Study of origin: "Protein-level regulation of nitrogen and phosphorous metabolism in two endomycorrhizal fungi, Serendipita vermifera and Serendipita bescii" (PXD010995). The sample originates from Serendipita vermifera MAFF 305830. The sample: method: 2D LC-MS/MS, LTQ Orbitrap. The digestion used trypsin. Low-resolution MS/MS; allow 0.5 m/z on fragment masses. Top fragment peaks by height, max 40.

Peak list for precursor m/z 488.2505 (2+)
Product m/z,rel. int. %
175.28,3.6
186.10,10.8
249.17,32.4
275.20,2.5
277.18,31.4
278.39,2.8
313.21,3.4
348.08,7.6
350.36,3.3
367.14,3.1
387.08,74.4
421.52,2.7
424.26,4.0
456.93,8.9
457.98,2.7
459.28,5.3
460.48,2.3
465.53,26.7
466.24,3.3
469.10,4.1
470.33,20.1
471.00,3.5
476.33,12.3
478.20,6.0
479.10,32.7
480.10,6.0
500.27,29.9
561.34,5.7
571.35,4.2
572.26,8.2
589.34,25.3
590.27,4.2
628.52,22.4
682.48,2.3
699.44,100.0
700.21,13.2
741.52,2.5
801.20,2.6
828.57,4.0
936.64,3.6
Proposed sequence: FEAQIPDR - high, 99%
Modifications: none | Calculated monoisotopic mass: 974.4821 Da | Error: +4.4 ppm | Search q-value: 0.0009 | Order not shown by the fragments: P6-D7
Fragment annotation: 699.44 = y6 | 387.08 = y3 | 479.10 = precursor-H2O++ | 249.17 = a2 | 277.18 = b2 | 500.27 = y4 | 589.34 = b5 | 628.52 = y5 | 476.33 = b4 | 572.26 = b5-NH3 | 348.08 = b3 | 561.34 = a5 | 459.28 = b4-NH3 | 571.35 = b5-H2O | 590.27 = b5 M+1 | 828.57 = y7 | 175.28 = y1 | 350.36 = y6++ | 682.48 = y6-NH3